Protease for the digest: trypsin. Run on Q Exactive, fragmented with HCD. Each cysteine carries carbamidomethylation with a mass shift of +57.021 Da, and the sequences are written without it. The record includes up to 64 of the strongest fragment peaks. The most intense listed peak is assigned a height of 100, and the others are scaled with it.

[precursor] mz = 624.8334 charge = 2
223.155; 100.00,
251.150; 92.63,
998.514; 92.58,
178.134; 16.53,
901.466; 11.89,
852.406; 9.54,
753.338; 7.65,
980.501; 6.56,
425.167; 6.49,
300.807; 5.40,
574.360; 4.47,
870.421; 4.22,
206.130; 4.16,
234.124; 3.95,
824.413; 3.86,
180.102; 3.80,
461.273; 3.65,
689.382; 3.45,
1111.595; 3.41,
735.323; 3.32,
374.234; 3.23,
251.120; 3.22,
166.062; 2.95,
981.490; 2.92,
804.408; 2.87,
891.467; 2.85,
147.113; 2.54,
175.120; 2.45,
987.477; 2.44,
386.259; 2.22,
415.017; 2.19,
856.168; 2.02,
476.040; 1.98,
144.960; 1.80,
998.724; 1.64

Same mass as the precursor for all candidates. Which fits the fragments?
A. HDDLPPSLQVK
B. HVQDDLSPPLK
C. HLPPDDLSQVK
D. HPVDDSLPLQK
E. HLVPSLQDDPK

Choice C (HLPPDDLSQVK).

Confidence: very strong, 99%
Fragment annotation: 147.113 is y1; 374.234 is y3; 461.273 is y4; 574.360 is y5; 689.382 is y6; 804.408 is y7; 901.466 is y8; 998.514 is y9; 1111.595 is y10; 251.150 is b2; 980.501 is y9-H2O; 981.490 is y9-NH3; 223.155 is a2; 425.167 is internal PPDD